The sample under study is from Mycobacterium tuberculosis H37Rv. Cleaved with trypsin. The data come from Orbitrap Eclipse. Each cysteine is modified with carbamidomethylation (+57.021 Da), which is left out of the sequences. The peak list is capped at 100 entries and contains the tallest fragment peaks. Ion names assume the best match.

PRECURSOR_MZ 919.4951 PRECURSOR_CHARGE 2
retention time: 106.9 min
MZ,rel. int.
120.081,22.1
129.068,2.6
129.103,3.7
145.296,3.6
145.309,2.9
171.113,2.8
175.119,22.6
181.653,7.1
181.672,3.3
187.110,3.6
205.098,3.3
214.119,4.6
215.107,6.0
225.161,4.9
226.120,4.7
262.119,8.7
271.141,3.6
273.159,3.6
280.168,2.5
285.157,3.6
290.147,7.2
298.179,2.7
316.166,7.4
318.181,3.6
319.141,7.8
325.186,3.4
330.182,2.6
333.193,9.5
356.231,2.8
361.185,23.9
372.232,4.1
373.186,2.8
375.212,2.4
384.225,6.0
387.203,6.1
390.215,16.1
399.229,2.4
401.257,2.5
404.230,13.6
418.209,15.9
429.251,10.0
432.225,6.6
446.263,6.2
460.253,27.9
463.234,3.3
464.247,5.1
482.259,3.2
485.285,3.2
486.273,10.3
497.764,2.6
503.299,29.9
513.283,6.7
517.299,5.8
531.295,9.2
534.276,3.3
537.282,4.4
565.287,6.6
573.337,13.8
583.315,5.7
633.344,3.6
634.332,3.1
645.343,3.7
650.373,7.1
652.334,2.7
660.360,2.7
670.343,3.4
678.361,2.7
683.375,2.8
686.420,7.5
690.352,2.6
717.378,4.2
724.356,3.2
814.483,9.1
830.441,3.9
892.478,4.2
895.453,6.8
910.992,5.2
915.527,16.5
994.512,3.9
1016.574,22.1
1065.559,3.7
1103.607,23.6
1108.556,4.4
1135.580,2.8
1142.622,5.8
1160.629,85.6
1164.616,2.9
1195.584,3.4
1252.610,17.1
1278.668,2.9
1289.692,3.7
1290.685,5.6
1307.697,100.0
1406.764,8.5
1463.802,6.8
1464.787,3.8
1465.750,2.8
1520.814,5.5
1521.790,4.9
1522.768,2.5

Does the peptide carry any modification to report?
No, none to report.

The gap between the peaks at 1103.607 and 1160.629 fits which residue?
Delta = 57.022; match: glycine (G) (residue mass 57.021).

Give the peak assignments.
120.081 (imm(F)) | 171.113 (b2) | 175.119 (y1) | 205.098 (GF internal) | 214.119 (GGV internal) | 262.119 (GFG internal) | 290.147 (y2) | 318.181 (b3) | 319.141 (GFGG internal) | 361.185 (y3) | 404.230 (a5) | 432.225 (b5) | 460.253 (y4) | 503.299 (a6) | 513.283 (b6-18) | 531.295 (b6) | 573.337 (y5) | 645.343 (y12-18^2+) | 678.361 (b7) | 686.420 (y6) | 717.378 (b8-18) | 814.483 (y7) | 915.527 (y8) | 1016.574 (y9) | 1103.607 (y10) | 1142.622 (y11-18) | 1160.629 (y11) | 1289.692 (y12-18) | 1290.685 (y12-18 iso1) | 1307.697 (y12) | 1406.764 (y13) | 1520.814 (y15)

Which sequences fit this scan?
LGFGGVFGSTTQLIVADR
Certainty: 0.99